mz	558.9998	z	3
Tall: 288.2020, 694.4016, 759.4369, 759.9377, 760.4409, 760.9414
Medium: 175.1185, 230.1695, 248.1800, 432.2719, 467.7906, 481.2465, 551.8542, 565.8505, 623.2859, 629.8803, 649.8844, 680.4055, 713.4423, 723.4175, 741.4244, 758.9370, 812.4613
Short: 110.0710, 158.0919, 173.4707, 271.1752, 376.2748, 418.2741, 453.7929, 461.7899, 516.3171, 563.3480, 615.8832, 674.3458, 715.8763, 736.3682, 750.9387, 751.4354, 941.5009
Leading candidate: [TMT6plex]-FK[TMT6plex]EAPVQEIR - very strong
Molecular formula: C71[13C]8H129N17[15N]2O20
Calculated mass: 1673.9870 Da
Mass error: -5.6 ppm
Bonds covered: 9 of 9
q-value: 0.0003
Protein's organism: Chaetomium thermophilum
Order taken from the database: none
What each peak is: y1-NH3 158.0919, y1 175.1185, tag ion 230.1695, y2-NH3 271.1752, y2 288.2020, b3(2+) 432.2719, b4(2+) 467.7906, b5(2+) 516.3171, b6(2+) 565.8505, b7(2+) 629.8803, y9(2+) 649.8844, b8(2+) 694.4016, y6-H2O 723.4175, y6 741.4244, b9(2+) 750.9387, b9(2+) isotope 751.4354, y7 812.4613, y8 941.5009

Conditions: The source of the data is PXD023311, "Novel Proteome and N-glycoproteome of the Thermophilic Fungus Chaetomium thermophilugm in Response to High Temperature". Organism of origin: Thermochaetoides thermophila. Recorded for this sample: strain: CGMCC 3.17990; material: mycelium; medium: CCM medium; time: 3 days growth; temperature: 30, 50 and 55 °C mixed in one TMT set; fraction: 7. The peptides come from proteins digested with trypsin. Fragmentation by HCD; spectra measured on Q Exactive Plus.